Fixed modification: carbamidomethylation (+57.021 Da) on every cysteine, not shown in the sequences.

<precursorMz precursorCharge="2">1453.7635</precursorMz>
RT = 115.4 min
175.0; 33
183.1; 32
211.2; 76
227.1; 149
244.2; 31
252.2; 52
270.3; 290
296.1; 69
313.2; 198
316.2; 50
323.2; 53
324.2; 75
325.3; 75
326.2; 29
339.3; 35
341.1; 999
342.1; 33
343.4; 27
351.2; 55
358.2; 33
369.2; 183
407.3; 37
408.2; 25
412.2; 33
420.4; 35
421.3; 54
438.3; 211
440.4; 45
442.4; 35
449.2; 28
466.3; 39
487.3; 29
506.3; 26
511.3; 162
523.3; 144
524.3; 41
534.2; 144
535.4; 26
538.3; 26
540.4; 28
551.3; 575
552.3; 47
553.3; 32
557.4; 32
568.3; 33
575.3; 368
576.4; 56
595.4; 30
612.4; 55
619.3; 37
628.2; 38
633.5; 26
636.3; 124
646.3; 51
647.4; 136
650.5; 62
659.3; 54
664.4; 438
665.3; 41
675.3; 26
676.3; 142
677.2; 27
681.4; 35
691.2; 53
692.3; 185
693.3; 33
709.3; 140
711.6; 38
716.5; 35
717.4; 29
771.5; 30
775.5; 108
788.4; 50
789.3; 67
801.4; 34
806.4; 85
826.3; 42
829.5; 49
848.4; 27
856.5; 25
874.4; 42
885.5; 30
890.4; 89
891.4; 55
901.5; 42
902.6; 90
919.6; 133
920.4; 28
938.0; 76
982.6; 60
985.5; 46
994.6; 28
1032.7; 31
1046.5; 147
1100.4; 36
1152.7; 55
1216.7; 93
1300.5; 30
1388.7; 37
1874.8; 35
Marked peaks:
407.3	y3 +M[Oxidation]LK
575.3	y5 +PA
676.3	y6 +T
775.5	y7 +V
890.4	y8 +D
1046.5	y10 +GV
1216.7	y12 +GI
1388.7	y14 +GD
938.0	y18++
994.6	y19++ +I
270.3	b2 +[Acetyl]-LN
369.2	b3 +V
466.3	b4 +P
595.4	b5 +E
709.3	b6 +N
806.4	b7 +P
919.6	b8 +I
1032.7	b9 +I
557.4	y5-H2O
659.3	y6-NH3
252.2	b2-H2O
351.2	b3-H2O
449.2	b4-NH3
691.2	b6-H2O
692.3	b6-NH3
788.4	b7-H2O
789.3	b7-NH3
901.5	b8-H2O
902.6	b8-NH3
341.1	a3
438.3	a4
681.4	a6
576.4	y5 iso1
677.2	y6 iso1
693.3	b6-NH3 iso1
920.4	b8 iso1
Proposed peptides:
#1 [Acetyl]-LNVPENPIIPFIEGDGIGVDVTPAM[Oxidation]LK | high, 85%
#2 anything else | very low, 15%
Chemical formula: C132H212N30O41S; Theoretical neutral mass: 2905.5147 Da; Precursor error: -0.8 ppm; Share of listed intensity explained: 49%; Measured neutral mass: 2905.512 Da

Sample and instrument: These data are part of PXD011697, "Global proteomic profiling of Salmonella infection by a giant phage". Sample details: organism: Salmonella enterica serovar Typhimurium; material: cells; medium: M9CA medium with glucose. Cleaved with trypsin. Source instrument: Orbitrap Fusion Lumos. Fragments were measured at unit resolution, so match them within 0.5 m/z.